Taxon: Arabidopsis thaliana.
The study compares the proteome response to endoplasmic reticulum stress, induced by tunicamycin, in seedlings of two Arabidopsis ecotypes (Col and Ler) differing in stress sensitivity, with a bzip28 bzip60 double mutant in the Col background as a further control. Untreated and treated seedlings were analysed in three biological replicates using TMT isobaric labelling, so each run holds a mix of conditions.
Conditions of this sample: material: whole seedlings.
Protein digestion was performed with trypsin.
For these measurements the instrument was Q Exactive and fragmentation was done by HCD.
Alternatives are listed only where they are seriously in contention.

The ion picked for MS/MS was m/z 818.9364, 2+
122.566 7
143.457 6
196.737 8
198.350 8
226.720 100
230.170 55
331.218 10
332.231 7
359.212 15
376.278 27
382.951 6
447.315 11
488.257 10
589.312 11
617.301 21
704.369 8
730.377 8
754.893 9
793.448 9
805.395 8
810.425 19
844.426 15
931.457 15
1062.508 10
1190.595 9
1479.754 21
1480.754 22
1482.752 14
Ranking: {"[+229.1629]-EEEINSMQAK[+229.1629]": 0.90}
Mods: a TMT 6/10/11-plex tag on the N-terminus and a TMT 6/10/11-plex tag on K10
Precursor error: +2.4 ppm
Matched intensity: 50%
Bond coverage: 9 of 9
Residues whose order the peaks leave open: none
Interpreted peaks:
230.170: tag ion
331.218: a1
359.212: b1
376.278: y1
447.315: y2
488.257: b2
589.312: a3
617.301: b3
730.377: b4
793.448: y5
810.425: parent-NH3 2+
844.426: b5
931.457: b6
1062.508: b7